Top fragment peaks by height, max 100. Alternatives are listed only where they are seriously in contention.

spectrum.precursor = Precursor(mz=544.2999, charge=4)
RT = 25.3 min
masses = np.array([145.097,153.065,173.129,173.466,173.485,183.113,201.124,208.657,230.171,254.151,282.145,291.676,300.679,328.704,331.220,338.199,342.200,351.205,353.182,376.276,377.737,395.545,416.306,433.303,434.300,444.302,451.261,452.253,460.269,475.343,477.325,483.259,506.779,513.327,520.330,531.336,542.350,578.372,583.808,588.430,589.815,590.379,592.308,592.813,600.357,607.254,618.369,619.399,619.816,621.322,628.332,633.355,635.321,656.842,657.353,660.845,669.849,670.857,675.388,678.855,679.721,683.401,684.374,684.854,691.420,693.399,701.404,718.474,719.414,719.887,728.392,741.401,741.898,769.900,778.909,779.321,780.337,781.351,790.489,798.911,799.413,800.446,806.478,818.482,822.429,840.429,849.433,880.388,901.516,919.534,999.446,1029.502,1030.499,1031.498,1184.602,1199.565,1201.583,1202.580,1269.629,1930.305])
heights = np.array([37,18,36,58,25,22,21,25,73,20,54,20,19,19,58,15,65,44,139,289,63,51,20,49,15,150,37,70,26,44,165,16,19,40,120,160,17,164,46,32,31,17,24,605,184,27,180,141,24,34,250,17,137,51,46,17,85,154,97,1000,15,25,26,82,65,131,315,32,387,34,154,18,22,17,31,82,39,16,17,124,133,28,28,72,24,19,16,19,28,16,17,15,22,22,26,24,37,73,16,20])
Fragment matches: no assignments
Candidates, best first: no reliable match
Neutral mass: 2173.170 Da

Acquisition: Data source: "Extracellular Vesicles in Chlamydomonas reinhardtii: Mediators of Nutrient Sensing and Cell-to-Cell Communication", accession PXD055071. Sample organism: Chlamydomonas reinhardtii. The sample: material: extracellular vesicles from culture medium. Digest: trypsin. Spectra from Orbitrap Fusion, fragmentation method HCD.